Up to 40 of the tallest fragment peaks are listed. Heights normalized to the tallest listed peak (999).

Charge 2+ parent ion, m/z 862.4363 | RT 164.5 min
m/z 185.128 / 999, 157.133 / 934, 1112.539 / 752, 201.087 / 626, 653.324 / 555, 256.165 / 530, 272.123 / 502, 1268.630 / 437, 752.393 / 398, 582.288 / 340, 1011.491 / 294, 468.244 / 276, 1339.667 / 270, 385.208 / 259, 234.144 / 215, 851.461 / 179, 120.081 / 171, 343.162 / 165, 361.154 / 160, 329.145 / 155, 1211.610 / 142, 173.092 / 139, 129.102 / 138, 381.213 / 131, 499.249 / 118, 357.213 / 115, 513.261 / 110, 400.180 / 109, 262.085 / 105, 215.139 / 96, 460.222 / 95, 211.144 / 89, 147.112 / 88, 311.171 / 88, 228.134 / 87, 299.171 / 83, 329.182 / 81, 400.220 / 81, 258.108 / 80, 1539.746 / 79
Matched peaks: 120.08 imm. F, 129.10 y1-H2O, 147.11 y1, 157.13 a2, 173.09 AE-CO internal, 185.13 b2, 201.09 AE internal, 228.13 AGV internal, 234.14 y2, 256.17 b3, 258.11 EAG internal, 262.09 TC[Carbamidomethyl] internal, 272.12 AEA internal, 329.15 AEAG internal, 329.18 AGVT internal, 357.21 a4, 361.15 VTC[Carbamidomethyl] internal, 381.21 y3, 385.21 b4, 460.22 VTC[Carbamidomethyl]V internal, 468.24 y4, 513.26 b6, 582.29 y5, 653.32 y6, 752.39 y7, 851.46 y8, 1011.49 y9, 1112.54 y10, 1211.61 y11, 1268.63 y12, 1339.67 y13, 1539.75 y15
Candidate: AIAEAGVTC[Carbamidomethyl]VVANSFSK
Certainty: 99%
Modified residues: carbamidomethylation on C9
Calculated mass: 1722.8611 Da
Precursor error: -1.8 ppm
Backbone bonds with an ion: 15 of 16
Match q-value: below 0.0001
Source protein: Aromatic-amino-acid transaminase TyrB (tyrB, A0ABR4RGW2)
Location: 230-246
Organism: Bordetella bronchiseptica
Neutral mass: 1722.858 Da

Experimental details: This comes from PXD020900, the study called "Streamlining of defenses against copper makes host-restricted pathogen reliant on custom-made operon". In terms of species, the sample is from Bordetella bronchiseptica. Protein cleavage by trypsin. What were the spectra measured on? Q Exactive.